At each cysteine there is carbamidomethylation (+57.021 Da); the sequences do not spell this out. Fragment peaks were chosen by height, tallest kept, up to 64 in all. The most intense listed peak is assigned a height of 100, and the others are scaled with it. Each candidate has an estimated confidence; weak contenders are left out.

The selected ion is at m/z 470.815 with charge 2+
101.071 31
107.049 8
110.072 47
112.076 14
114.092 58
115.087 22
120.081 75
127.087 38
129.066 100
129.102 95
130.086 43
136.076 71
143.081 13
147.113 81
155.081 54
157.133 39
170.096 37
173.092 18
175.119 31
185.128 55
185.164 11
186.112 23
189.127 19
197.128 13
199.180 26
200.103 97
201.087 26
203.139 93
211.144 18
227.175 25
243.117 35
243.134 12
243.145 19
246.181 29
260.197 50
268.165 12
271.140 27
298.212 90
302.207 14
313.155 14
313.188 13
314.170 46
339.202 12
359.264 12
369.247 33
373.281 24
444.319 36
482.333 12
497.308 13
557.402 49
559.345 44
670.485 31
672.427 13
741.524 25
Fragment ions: a2 = 101.071, b2 = 129.066, y1-18 = 129.102, y1-17 = 130.086, y1 = 147.113, b3 = 200.103, a4 = 243.145, y2 = 260.197, b4 = 271.140, internal ALL = 298.212, internal GAAL = 313.188, internal AALL = 369.247, y3 = 373.281, y4 = 444.319, b6 = 497.308, y5 = 557.402, y6 = 670.485, y7 = 741.524
First choice: AGAALLAILK, probability 0.99
Theoretical neutral mass: 939.6117 Da
Share of listed intensity explained: 44%
Backbone bonds with an ion: 8 of 9
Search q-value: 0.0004
From protein: Transcobalamin-2 (TCN2, A0A9L0TR27)
Position in protein: 480-489

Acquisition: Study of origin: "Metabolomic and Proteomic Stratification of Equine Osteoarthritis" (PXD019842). Material from Equus caballus was analysed. Cleavage enzyme: trypsin. Measured on Q Exactive.